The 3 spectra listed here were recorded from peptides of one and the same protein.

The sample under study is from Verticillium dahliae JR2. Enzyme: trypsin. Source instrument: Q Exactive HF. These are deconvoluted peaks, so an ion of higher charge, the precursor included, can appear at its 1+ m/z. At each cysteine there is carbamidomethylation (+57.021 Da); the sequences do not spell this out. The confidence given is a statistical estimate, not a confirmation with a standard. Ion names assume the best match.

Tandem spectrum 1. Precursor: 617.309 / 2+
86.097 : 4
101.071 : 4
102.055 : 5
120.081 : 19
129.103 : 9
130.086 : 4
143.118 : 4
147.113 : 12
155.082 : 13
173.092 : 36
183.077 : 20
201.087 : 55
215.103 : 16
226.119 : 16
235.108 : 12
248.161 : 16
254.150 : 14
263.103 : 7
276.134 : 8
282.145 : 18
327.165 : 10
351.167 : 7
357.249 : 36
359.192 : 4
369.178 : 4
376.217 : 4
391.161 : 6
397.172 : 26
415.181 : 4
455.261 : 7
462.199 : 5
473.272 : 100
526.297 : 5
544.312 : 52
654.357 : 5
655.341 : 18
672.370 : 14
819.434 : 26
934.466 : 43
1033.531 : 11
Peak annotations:
immonium Q 101.07
a1 102.06
immonium F 120.08
y1-H2O 129.10
y1-NH3 130.09
y1 147.11
a2 173.09
b2-H2O 183.08
b2 201.09
internal VD 215.10
internal PQ 226.12
internal DF-CO 235.11
y2 248.16
internal DF 263.10
internal FQ 276.13
b3-H2O 282.15
internal PQT 327.17
y3-NH3 359.19
y3 376.22
internal DFQ 391.16
b4-H2O 397.17
b4 415.18
y4-H2O 455.26
internal DFQA 462.20
y4 473.27
y5-H2O 526.30
y5 544.31
y6-H2O 654.36
y6-NH3 655.34
y6 672.37
y7 819.43
y8 934.47
y9 1033.53
Rank 1: EAVDFQAPQTK [confident]

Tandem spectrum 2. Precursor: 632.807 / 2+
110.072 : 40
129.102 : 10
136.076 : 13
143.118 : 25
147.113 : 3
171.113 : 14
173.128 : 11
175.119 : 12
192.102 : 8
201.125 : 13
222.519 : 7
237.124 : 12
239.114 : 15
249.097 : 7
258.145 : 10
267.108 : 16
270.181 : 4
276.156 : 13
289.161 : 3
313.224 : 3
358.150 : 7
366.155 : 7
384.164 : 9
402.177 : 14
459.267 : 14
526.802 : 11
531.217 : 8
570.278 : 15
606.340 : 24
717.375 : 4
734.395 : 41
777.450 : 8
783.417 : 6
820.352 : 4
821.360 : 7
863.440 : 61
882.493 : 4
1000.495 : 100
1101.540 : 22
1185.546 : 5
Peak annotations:
immonium H 110.07
immonium Y 136.08
internal GL-CO 143.12
internal GL 171.11
y1 175.12
a2 237.12
internal TH 239.11
internal HE-H2O 249.10
internal HE 267.11
y2 289.16
b3-H2O 384.16
b3 402.18
y4 459.27
b4 531.22
y5 606.34
y6-NH3 717.38
y6 734.40
y7 863.44
y8 1000.50
y9 1101.54
Rank 1: YTHEQFGLNR [confident]

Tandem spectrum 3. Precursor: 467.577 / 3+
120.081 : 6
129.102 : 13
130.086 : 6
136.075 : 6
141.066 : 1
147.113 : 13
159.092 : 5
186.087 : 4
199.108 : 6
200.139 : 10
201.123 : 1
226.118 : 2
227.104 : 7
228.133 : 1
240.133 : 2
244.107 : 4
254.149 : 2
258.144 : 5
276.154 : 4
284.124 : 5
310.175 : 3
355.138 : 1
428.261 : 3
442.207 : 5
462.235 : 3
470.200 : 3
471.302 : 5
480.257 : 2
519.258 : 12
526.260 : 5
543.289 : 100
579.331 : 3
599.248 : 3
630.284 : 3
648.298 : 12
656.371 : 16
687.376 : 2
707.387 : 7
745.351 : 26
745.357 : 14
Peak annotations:
y1-H2O 129.10
y1-NH3 130.09
y1 147.11
immonium W 159.09
internal PE-CO 199.11
internal PE 227.10
internal GW 244.11
y2-H2O 258.14
y2 276.15
internal PEG 284.12
b4 428.26
y3 462.24
internal PEGW 470.20
y4 519.26
b5-NH3 526.26
b5 543.29
internal PEGWE 599.25
y5-H2O 630.28
y5 648.30
b6 656.37
y6 745.35
Rank 1: RLTGDLPEGWEK [confident]

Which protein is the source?
Transketolase (BJF96_g2608, A0A2J8FS45).

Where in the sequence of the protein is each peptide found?
RLTGDLPEGWEK (333-344), EAVDFQAPQTK (393-403), YTHEQFGLNR (626-635).

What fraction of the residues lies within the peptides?
Coverage 5% (33/685 residues).